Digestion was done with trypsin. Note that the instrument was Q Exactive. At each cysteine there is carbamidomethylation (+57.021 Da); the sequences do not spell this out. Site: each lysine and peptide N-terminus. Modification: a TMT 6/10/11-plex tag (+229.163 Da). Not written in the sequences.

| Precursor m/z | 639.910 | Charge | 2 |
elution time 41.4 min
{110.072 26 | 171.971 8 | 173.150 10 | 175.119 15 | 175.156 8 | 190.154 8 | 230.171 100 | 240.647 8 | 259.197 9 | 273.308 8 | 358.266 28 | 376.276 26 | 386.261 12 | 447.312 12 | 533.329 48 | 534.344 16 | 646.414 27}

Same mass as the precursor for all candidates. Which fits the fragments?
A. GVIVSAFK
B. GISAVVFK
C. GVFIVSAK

Best fit: C

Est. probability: 99%
Annotated peaks:
376.276 y1
447.312 y2
534.344 y3
386.261 b2
533.329 b3
646.414 b4
259.197 a1
358.266 a2
230.171 intact tag